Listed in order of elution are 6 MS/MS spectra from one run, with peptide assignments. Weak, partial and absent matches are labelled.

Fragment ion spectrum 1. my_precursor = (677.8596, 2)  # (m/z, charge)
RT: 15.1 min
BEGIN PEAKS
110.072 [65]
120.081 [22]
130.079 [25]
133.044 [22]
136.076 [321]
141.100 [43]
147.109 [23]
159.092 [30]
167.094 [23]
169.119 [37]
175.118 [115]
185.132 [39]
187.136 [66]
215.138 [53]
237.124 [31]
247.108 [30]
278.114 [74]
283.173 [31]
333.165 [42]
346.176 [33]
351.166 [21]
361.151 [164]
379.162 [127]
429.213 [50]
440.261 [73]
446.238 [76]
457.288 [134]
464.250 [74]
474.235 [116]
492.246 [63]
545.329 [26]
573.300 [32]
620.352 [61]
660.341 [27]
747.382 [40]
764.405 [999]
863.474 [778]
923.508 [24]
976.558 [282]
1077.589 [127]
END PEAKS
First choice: GGYTLVSGYPK(cam)R, 75%
Ion assignments: y6 (764.405), y7 (863.474), immonium Y (136.076), y8 (976.558), b4-H2O (361.151), y3 (457.288), b4 (379.162), b5-H2O (474.235), y1 (175.118), internal YPK(cam) (446.238), b3 (278.114), a5 (464.250), y3-NH3 (440.261), b5 (492.246), y4 (620.352), internal TL (215.138), y6-NH3 (747.382), b6-H2O (573.300), b7-H2O (660.341), a4 (351.166)

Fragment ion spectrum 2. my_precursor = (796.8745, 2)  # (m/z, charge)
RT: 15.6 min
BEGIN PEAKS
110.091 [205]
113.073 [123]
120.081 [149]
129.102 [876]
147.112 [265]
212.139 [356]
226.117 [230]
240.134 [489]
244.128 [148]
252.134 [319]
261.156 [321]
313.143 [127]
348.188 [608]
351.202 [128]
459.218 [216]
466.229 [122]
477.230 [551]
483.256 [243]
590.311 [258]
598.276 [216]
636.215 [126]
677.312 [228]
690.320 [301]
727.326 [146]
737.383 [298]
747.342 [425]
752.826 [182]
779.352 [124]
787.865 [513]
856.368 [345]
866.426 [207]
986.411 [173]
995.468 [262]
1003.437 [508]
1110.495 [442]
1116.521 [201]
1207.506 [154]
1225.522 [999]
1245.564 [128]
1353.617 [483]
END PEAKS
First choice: (+26)-VNKDDEEFIESNK, 50%
Ion assignments: y10 (1225.522), y1-H2O (129.102), y3 (348.188), y4 (477.230), prec-H2O++ (787.865), b8 (1003.437), b2 (240.134), y11 (1353.617), y9 (1110.495), a2 (212.139), b7 (856.368), y2 (261.156), y6 (737.383), y1 (147.112), y8 (995.468), y5 (590.311), b4 (483.256), y11++ (677.312), y4-H2O (459.218), y7 (866.426), b9 (1116.521), b8-NH3 (986.411), y10-H2O (1207.506), immonium F (120.081), y2-NH3 (244.128), b6 (727.326), b3-NH3 (351.202), b10 (1245.564), b4-NH3 (466.229)

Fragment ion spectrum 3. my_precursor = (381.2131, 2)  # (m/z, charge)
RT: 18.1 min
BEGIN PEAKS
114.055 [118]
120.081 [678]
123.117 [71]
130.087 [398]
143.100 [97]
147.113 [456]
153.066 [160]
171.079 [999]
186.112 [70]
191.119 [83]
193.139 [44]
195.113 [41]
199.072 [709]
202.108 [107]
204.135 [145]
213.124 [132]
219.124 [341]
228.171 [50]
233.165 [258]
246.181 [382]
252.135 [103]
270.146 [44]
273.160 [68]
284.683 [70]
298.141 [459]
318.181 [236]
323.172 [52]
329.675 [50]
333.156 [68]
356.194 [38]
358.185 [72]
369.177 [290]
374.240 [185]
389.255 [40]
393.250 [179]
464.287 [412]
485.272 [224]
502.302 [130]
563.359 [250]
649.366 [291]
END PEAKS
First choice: (+26)-GDVAFVK, 90%
Ion assignments: a2 (171.079), b2 (199.072), immonium F (120.081), b3 (298.141), y1 (147.113), y4 (464.287), y1-NH3 (130.087), y2 (246.181), b4 (369.177), y5 (563.359), internal VAF (318.181), y3 (393.250), y2-H2O (228.171), a3 (270.146)

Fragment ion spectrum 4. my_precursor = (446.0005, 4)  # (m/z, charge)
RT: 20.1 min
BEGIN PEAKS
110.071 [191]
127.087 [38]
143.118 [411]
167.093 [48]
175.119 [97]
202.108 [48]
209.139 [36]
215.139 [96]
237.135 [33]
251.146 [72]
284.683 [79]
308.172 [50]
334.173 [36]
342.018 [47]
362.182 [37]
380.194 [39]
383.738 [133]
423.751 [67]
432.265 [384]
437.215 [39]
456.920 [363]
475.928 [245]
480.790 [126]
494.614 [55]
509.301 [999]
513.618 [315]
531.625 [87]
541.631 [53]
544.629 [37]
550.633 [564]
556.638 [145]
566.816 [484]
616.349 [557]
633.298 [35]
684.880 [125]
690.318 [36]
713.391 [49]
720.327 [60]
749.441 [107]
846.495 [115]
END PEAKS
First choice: (cam)-LELHVDGPPPRPQLR, 45%; alternatively LELH(cam)VDGPPPRPQLR, 20%; alternatively LE(cam)LHVDGPPPRPQLR, 10%
Localization is not certain.
Ion assignments (best match): y9++ (509.301), y11++ (616.349), y10++ (566.816), a1 (143.118), y7++ (432.265), y12+++ (456.920), immonium H (110.071), y6++ (383.738), y8++ (480.790), y12++ (684.880), y7-NH3 (846.495), y6-NH3 (749.441), y1 (175.119), y7-NH3++ (423.751), y13+++ (494.614), internal ELH (380.194), internal ELH-H2O (362.182), internal HV-CO (209.139), internal HV (237.135)

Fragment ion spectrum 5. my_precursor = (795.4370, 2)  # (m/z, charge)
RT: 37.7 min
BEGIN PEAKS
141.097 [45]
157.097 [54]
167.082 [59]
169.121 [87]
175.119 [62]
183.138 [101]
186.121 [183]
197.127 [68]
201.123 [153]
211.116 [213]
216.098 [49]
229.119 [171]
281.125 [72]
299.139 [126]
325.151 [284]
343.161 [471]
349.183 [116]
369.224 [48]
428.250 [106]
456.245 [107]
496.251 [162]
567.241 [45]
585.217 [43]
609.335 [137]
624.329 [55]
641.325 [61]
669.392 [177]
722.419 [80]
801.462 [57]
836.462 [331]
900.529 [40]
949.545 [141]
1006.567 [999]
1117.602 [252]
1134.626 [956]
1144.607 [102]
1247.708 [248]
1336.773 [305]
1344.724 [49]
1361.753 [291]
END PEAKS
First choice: (+26)-TTNIQGINLLFSSR, 85%
Ion assignments: y9 (1006.567), y10 (1134.626), b3 (343.161), y7 (836.462), y12 (1361.753), b3-H2O (325.151), y10-NH3 (1117.602), y11 (1247.708), b2 (229.119), y4 (496.251), a2 (201.123), y8 (949.545), y5 (609.335), y3 (349.183), b4 (456.245), a4 (428.250), y6 (722.419), y1 (175.119), b6 (641.325), internal TN (216.098), y12-NH3 (1344.724)

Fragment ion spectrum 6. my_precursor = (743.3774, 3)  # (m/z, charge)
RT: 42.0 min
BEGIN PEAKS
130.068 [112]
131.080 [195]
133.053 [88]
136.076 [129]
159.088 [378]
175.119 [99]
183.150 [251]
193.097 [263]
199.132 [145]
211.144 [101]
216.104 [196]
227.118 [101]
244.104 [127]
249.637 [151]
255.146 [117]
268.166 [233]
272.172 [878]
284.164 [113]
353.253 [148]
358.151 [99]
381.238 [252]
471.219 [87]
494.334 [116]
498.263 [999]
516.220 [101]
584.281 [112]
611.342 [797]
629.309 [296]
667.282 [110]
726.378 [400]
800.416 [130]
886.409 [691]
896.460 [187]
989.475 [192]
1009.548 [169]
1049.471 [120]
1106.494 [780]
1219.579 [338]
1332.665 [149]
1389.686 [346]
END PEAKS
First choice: unidentified

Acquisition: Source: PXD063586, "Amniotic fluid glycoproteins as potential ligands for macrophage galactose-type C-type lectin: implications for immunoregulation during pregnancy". This one is from Homo sapiens. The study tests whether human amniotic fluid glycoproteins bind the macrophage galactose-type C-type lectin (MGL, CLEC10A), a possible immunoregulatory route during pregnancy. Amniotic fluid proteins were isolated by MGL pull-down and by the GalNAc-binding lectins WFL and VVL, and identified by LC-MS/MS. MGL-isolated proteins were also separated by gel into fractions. Recorded for this sample: material: amniotic fluid. For digestion, trypsin was used. Instrument: Orbitrap Exploris 480.